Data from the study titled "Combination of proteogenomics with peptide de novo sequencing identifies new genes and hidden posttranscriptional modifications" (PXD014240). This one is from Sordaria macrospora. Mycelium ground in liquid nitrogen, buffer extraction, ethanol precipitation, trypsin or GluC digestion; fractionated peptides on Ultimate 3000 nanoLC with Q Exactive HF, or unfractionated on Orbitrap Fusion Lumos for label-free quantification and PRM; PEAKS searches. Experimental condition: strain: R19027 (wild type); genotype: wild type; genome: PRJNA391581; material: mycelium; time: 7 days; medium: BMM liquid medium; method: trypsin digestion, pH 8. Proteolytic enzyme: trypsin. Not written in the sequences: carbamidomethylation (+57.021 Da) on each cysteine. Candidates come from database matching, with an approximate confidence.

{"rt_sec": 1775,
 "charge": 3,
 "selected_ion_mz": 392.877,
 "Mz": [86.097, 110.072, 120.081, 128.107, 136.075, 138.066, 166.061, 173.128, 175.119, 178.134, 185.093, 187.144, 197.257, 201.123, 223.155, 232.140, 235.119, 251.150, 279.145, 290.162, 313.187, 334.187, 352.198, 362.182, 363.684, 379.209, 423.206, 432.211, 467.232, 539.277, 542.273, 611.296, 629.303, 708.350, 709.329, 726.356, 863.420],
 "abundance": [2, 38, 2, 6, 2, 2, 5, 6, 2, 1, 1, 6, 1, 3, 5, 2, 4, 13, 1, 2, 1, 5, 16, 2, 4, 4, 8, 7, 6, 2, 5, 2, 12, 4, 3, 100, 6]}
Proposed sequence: VTLHPSYFGR (0.99)
Formula: C55H81N15O14 | Intensity explained: 89% | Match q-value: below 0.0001 | Protein's organism: Sordaria macrospora | Residues whose order the peaks leave open: none
Explained peaks: y6 at 726.356, imm. H at 110.072, int TLH at 352.198, int LH at 251.150, y5 at 629.303, y7-H2O++ at 423.206, y7++ at 432.211, y7 at 863.420, a2 at 173.128, y4 at 542.273, int TLH-H2O at 334.187, int LH-CO at 223.155, int HP at 235.119, y6++ at 363.684, y3 at 379.209, y6-H2O at 708.350, y6-NH3 at 709.329, b2 at 201.123, y1 at 175.119, y3-NH3 at 362.182, y9++ at 539.277, y5-H2O at 611.296, imm. L/I at 86.097, imm. Y at 136.075, y2 at 232.140, imm. F at 120.081, int PS at 185.093